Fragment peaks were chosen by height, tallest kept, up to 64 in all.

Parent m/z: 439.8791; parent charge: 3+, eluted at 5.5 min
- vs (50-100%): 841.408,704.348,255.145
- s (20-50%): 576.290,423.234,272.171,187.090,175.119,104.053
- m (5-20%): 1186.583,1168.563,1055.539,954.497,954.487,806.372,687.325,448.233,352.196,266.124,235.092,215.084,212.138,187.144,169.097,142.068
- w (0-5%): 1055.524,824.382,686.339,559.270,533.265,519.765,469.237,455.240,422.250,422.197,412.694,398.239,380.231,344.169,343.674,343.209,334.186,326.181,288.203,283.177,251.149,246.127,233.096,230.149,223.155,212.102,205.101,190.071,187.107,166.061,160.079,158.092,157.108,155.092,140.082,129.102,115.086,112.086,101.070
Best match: MMTLHQQC[Carbamidomethyl]IR
Chance of being right: 99%
Modifications: carbamidomethylation on C8
Chemical formula: C53H92N18O15S3
Calculated monoisotopic mass: 1316.6152 Da
Intensity explained: 61%
Bonds covered: 9 of 9
Measured neutral mass: 1316.615 Da
Marked peaks: immonium Q 101.070 | immonium M 104.053 | immonium R-NH3 112.086 | y1-H2O 157.108 | y1-NH3 158.092 | y1 175.119 | MT-CO internal 205.101 | MT-H2O internal 215.084 | LH-CO internal 223.155 | MT internal 233.096 | a2 235.092 | LH internal 251.149 | HQ internal 266.124 | y2 288.203 | TLH-H2O internal 334.186 | y5-NH3++ 344.169 | TLH internal 352.196 | y6-NH3++ 412.694 | y3 448.233 | y7-NH3++ 469.237 | y8-NH3++ 519.765 | y4-NH3 559.270 | y4 576.290 | y5-NH3 687.325 | y5 704.348 | y6-NH3 824.382 | y6 841.408 | y7 954.497 | y8 1055.539 | y9-H2O 1168.563 | y9 1186.583

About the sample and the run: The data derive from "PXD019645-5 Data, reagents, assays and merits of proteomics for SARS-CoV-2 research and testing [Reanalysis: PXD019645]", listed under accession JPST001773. Proteolysis: trypsin. Data acquired on Orbitrap Fusion Lumos.